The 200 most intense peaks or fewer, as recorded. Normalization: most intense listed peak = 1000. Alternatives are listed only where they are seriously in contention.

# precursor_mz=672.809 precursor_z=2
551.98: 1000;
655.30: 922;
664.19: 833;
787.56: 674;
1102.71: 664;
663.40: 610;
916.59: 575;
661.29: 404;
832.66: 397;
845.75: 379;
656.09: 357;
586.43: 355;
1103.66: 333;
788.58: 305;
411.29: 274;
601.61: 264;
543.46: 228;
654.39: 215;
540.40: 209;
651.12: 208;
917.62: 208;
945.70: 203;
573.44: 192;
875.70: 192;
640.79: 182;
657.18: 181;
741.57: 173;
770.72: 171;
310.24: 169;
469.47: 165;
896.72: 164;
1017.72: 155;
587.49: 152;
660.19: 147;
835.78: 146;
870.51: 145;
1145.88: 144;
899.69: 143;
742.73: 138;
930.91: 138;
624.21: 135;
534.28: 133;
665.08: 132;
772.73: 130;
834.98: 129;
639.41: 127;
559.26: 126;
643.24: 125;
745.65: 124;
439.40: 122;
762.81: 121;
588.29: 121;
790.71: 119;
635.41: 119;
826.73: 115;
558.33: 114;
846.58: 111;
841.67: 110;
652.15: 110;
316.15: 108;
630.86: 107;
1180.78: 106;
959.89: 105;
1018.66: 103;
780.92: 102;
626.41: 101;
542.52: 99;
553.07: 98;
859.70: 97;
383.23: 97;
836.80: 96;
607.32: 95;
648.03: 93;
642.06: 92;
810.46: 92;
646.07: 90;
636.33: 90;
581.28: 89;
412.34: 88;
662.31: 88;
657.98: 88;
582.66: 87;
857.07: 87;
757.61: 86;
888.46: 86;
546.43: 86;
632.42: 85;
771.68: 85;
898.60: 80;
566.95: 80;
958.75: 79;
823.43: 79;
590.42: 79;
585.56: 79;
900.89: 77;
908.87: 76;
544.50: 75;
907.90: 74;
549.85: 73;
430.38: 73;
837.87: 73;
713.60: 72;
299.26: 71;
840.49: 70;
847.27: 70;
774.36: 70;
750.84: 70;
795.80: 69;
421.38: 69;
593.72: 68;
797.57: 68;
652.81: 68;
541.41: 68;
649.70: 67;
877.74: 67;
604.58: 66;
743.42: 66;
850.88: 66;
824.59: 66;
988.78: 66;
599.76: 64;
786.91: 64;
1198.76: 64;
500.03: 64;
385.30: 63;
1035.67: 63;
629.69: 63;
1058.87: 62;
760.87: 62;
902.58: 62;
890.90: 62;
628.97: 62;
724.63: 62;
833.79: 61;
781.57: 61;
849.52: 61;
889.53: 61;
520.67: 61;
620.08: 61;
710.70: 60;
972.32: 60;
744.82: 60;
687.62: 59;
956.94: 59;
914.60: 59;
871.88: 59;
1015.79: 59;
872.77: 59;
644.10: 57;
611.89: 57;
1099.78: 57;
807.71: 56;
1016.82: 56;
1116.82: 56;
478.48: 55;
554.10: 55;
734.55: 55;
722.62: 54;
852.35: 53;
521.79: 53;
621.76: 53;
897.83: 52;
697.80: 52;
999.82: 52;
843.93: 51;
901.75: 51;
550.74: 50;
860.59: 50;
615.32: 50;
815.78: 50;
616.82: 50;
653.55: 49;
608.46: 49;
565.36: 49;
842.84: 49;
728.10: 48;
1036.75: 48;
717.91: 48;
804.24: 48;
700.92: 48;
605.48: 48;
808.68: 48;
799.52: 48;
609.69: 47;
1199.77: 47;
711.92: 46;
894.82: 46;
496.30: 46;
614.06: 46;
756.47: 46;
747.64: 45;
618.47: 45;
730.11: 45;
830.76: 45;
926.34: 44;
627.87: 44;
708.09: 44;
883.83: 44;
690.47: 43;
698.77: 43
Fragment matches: 310.24 (y2) | 439.40 (y3) | 586.43 (y4) | 787.56 (y6) | 916.59 (y7) | 1102.71 (y8) | 551.98 (y8++) | 558.33 (b4) | 1035.67 (b8) | 411.29 (b3-H2O) | 540.40 (b4-H2O) | 654.39 (b5-H2O) | 741.57 (b6-H2O) | 888.46 (b7-H2O) | 664.19 (precursor-H2O++) | 412.34 (b3-H2O iso1) | 541.41 (b4-H2O iso1) | 587.49 (y4 iso1) | 788.58 (y6 iso1) | 917.62 (y7 iso1) | 1036.75 (b8 iso1) | 1103.66 (y8 iso1)
Shortlist:
1. EIWENSFEYK	0.99
Molecular formula: C63H85N13O20
Calculated mass: 1343.6034 Da
Intensity explained: 28%
Backbone bonds with an ion: 6 of 9
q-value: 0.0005
Neutral mass: 1343.603 Da

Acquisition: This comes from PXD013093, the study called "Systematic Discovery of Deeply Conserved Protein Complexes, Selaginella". The sample was sourced from Selaginella moellendorffii. Sample details: run type: fraction series; material: green tissue; extract: native protein extract, size exclusion chromatography; fraction: SEC fraction 05. The proteins were cleaved with trypsin. Recorded on Orbitrap Fusion Lumos. Fragment m/z values are accurate only to about 0.5.